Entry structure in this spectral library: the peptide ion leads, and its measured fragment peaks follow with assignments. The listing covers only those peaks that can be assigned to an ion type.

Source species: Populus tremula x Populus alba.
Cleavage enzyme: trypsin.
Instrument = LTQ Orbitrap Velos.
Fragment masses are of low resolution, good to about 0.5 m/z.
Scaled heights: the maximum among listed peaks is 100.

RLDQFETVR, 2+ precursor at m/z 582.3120
[
1008.54 <7.1> = y(8)+i
1007.48 <20.5> = y(8)
989.51 <27.9> = b(8)
961.55 <8.2> = a(8)
894.49 <7.4> = y(7)
891.49 <8.7> = b(7)+i
890.52 <17.5> = b(7)
877.45 <7.3> = y(7)-NH3
872.38 <12.5> = b(7)-H2O
789.39 <35.8> = b(6)
780.41 <31.4> = y(6)+i
779.39 <100.0> = y(6)
772.39 <9.9> = b(6)-NH3
761.39 <25.4> = y(6)-H2O or a(6)
660.40 <8.6> = b(5)
386.21 <16.5> = b(3)+i
385.16 <95.8> = b(3)
375.18 <40.7> = y(3)
368.16 <13.1> = b(3)-NH3
367.20 <8.1> = b(3)-H2O
175.12 <8.0> = y(1)
]
Conf.: 99%